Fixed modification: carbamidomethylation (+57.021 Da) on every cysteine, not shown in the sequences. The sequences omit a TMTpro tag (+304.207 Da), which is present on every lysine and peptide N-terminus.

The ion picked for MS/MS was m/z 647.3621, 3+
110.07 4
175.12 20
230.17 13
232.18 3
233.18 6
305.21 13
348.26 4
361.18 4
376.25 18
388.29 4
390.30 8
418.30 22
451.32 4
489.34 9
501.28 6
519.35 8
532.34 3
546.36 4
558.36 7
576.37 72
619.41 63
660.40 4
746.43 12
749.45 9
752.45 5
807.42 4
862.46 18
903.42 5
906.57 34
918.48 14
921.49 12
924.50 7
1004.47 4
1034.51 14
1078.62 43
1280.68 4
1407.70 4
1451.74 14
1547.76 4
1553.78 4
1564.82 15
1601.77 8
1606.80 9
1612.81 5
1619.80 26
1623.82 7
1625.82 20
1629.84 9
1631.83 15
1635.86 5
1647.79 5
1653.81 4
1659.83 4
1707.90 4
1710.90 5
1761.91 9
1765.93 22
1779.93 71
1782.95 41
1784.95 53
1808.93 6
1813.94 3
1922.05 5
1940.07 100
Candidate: ALGNSDGDLKGER - near certain, 99%
Elemental formula: C69[13C]14H140N20[15N]4O28; Error: +1.3 ppm; Share of listed intensity explained: 33%; Measured neutral mass: 1939.064 Da; Stretches of unproven order: S5-D6, G7-D8, L9-K10, G11-E12
Assignments: 175.12 = y1 | 305.21 = cleaved tag | 348.26 = a1 | 361.18 = y3 | 376.25 = b1 | 489.34 = b2 | 546.36 = b3 | 660.40 = b4 | 862.46 = b6 | 906.57 = y5 | 1034.51 = b8 | 1078.62 = y7 | 1280.68 = y9 | 1451.74 = y11 | 1564.82 = y12 | 1940.07 = prec

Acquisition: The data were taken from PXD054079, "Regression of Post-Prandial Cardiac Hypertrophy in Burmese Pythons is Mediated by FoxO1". Material from Python bivittatus was analysed. Experimental condition: material: heart ventricle tissue; mixed: pooled feeding timepoints (TMT multiplex). The protease used was trypsin. The instrument used was Q Exactive HF-X. Where isotope peaks gave a fragment's charge, it was converted to its singly charged m/z.